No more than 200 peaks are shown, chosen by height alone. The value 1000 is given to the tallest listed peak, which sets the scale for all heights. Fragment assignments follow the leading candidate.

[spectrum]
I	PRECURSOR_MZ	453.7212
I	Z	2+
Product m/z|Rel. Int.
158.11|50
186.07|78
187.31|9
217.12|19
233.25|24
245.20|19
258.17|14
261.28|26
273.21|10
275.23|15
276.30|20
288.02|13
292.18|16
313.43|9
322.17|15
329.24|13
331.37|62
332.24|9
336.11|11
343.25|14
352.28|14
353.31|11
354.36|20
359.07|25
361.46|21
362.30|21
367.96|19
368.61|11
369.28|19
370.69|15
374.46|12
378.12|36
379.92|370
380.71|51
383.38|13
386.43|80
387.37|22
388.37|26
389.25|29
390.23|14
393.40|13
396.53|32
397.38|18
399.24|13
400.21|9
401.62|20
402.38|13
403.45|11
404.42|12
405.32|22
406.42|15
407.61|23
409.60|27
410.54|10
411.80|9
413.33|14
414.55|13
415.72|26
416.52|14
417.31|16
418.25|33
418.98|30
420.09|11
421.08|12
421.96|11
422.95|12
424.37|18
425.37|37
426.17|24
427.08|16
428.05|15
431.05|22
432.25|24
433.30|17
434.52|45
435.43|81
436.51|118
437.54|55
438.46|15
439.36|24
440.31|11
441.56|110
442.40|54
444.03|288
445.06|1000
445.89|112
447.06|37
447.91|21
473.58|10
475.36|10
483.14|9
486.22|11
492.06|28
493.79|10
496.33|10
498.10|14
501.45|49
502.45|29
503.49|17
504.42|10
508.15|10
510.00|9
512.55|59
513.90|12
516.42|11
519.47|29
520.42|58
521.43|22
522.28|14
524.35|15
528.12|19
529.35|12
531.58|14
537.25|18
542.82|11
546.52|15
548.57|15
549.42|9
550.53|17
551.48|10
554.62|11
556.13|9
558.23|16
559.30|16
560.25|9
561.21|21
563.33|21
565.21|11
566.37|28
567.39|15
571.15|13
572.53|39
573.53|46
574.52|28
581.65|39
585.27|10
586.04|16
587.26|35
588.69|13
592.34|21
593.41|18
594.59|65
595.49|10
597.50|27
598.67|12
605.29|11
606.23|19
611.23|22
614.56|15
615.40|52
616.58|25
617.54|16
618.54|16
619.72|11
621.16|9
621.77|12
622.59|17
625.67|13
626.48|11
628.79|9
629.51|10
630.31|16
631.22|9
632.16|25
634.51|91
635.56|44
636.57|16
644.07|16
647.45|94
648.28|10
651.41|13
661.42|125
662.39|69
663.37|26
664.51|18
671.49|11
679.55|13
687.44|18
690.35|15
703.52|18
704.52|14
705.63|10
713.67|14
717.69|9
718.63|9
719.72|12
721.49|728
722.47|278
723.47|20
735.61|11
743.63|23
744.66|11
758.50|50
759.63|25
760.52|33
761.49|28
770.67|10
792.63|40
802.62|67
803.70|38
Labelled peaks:
* 634.51 = y5
* 721.49 = y6
* 760.52 = b7
* 158.11 = a2
* 445.06 = prec-H2O++
* 635.56 = y5 M+1
* 722.47 = y6 M+1
Assignment: NASDMLQK
P(correct): 99%
Modifications: none
Cleavages seen: 3 of 7
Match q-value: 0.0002
Precursor neutral mass: 905.428 Da
Order taken from the database: N1-A2, D4-Q7

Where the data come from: Species of origin: Selaginella moellendorffii. The sample: run type: fraction series; material: green tissue; extract: native protein extract, size exclusion chromatography; fraction: SEC fraction 05. Digestion was done with trypsin. The measurements were made on Orbitrap Fusion Lumos. Low-resolution MS/MS; allow 0.5 m/z on fragment masses.